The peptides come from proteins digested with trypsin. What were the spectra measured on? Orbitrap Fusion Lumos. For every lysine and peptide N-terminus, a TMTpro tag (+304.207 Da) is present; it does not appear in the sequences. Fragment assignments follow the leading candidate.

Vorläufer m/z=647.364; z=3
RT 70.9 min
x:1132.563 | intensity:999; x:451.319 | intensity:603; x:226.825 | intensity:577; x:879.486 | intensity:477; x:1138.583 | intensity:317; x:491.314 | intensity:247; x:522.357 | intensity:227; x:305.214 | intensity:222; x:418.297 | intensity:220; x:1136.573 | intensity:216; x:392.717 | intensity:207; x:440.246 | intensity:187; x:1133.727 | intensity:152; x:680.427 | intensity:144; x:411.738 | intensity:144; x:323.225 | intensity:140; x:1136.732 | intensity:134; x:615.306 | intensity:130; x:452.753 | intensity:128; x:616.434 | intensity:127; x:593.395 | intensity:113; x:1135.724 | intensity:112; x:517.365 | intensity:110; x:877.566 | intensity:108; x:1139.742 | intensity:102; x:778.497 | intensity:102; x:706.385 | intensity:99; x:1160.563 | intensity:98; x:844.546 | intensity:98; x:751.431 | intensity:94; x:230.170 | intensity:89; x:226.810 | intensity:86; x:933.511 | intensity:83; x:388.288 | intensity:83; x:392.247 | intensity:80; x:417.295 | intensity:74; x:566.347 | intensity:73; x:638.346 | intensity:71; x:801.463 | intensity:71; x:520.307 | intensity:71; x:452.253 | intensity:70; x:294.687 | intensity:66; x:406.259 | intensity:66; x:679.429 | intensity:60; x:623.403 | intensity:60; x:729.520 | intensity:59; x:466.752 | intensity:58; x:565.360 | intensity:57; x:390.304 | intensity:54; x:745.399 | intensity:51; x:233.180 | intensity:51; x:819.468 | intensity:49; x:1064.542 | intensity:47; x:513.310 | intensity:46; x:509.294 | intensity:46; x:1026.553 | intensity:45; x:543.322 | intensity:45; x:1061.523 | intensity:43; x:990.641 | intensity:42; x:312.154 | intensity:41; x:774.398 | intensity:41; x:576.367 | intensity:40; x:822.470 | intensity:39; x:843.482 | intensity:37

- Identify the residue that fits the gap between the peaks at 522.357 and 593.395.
  Difference 71.038, in line with alanine (A) (residue mass 71.037).

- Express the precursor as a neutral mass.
  The m/z less the proton mass (1.00728), all multiplied by 3, is 1939.070 Da.

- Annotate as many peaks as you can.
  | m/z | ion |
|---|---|
| 451.32 | y1 |
| 522.36 | y2 |
| 593.40 | y3 |
| 680.43 | y4 |
| 843.48 | y5 |
| 392.25 | b1 |
| 491.31 | b2 |
| 751.43 | b4 |
| 822.47 | b5 |
| 879.49 | b6 |
| 1026.55 | b7 |
| 576.37 | y3-NH3 |
| 305.21 | cleaved tag |

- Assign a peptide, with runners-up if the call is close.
  1. SVPYAGFAYSAAK | 99%